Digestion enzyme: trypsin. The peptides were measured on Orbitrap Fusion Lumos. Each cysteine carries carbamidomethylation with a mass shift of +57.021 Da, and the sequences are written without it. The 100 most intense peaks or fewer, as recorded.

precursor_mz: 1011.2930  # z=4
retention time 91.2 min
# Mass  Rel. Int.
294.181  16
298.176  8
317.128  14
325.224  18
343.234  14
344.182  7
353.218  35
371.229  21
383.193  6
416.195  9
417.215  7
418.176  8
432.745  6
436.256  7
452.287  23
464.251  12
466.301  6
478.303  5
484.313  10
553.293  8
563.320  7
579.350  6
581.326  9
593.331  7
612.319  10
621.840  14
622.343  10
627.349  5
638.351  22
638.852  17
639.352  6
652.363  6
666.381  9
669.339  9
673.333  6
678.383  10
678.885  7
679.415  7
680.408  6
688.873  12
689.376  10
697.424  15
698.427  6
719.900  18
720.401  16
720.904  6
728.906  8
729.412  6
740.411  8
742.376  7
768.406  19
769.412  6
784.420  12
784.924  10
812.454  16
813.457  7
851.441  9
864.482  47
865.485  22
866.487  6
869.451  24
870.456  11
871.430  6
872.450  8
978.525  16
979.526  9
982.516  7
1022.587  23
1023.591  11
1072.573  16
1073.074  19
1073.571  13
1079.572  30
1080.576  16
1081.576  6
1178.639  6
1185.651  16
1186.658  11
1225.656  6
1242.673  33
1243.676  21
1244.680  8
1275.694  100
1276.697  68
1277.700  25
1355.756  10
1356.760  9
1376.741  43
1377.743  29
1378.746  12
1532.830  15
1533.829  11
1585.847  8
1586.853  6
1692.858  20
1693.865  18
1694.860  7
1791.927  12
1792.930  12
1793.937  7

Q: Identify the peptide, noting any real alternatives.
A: TVGIINVDPLYGITEIAEPVGVVCGVTPVTNPTSTAIFK
How sure: high, 99%

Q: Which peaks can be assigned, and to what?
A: 294.18 -> y2 +FK | 478.30 -> y4 +AI | 579.35 -> y5 +T | 666.38 -> y6 +S | 864.48 -> y8 +PT | 432.75 -> y8^2+ | 978.53 -> y9 +N | 1079.57 -> y10 +T | 1178.64 -> y11 +V | 1275.69 -> y12 +P | 638.35 -> y12^2+ | 1376.74 -> y13 +T | 688.87 -> y13^2+ | 1532.83 -> y15 +GV | 1692.86 -> y16 +C | 1791.93 -> y17 +V | 1072.57 -> y21^2+ | 371.23 -> b4 | 484.31 -> b5 +I | 697.42 -> b7 +NV | 812.45 -> b8 +D | 1022.59 -> b10 +PL | 1185.65 -> b11 +Y | 1242.67 -> b12 +G | 1355.76 -> b13 +I | 1585.85 -> b15 +TE | 353.22 -> b4-H2O | 466.30 -> b5-H2O | 581.33 -> b6-NH3 | 679.42 -> b7-H2O | 1225.66 -> b12-NH3 | 343.23 -> a4 | 298.18 -> internal VTP | 317.13 -> internal VCG | 344.18 -> internal ITE | 383.19 -> internal EPVG | 416.20 -> internal GVVC | 418.18 -> internal CGVT | 452.29 -> internal PVGVV | 612.32 -> internal PVGVVC | 638.85 -> y12^2+ isotope | 639.35 -> y12^2+ 2nd isotope | 689.38 -> y13^2+ isotope | 698.43 -> b7 isotope | 813.46 -> b8 isotope | 865.49 -> y8 isotope | 866.49 -> y8 2nd isotope | 979.53 -> y9 isotope | 1023.59 -> b10 isotope | 1073.07 -> y21^2+ isotope | 1073.57 -> y21^2+ 2nd isotope | 1080.58 -> y10 isotope | 1081.58 -> y10 2nd isotope | 1186.66 -> b11 isotope | 1243.68 -> b12 isotope | 1244.68 -> b12 2nd isotope | 1276.70 -> y12 isotope | 1277.70 -> y12 2nd isotope | 1356.76 -> b13 isotope | 1377.74 -> y13 isotope | 1378.75 -> y13 2nd isotope | 1533.83 -> y15 isotope | 1586.85 -> b15 isotope | 1693.87 -> y16 isotope | 1694.86 -> y16 2nd isotope | 1792.93 -> y17 isotope | 1793.94 -> y17 2nd isotope

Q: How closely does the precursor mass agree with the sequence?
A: We calculate m/z 1011.2919, so the error is +1.1 ppm.

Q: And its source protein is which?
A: Aldehyde-alcohol dehydrogenase 2 (ADH2, Q24803), residues 91 to 129; it is shared, with other genes numbering 2.

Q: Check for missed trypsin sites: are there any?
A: No missed sites.